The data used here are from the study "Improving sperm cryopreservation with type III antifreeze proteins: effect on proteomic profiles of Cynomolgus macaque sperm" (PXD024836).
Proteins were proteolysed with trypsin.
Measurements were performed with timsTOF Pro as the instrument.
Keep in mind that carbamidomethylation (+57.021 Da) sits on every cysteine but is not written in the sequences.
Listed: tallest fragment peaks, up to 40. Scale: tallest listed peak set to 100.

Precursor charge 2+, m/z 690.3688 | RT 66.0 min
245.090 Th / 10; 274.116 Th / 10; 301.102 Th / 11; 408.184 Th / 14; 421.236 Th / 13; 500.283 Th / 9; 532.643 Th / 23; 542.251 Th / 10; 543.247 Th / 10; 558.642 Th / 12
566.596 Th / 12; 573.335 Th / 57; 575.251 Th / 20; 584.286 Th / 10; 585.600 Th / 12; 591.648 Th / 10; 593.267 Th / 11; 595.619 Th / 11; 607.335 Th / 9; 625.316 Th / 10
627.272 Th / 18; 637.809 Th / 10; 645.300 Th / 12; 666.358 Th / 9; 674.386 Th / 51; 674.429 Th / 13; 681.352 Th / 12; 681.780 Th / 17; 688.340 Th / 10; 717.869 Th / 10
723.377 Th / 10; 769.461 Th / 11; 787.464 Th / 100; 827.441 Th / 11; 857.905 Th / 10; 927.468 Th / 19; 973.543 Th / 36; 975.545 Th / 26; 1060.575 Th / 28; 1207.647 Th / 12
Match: ATFSWLTPVMVK (prob. 0.99)
Modified residues: none; Formula: C66H102N14O16S; Theoretical neutral mass: 1378.7319 Da; Precursor mass error: -6.4 ppm; Cleavages seen: 6 of 11; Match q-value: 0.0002; Measured neutral mass: 1378.723 Da; Peptide ends: one end was not made by the enzyme
Explained peaks: 573.335 [y(5)], 674.386 [y(6)], 787.464 [y(7)], 973.543 [y(8)], 1060.575 [y(9)], 1207.647 [y(10)], 593.267 [b(5)], 769.461 [y(7)-H2O], 575.251 [b(5)-H2O], 688.340 [b(6)-H2O], 681.352 [p-H2O^2], 274.116 [internal-SW]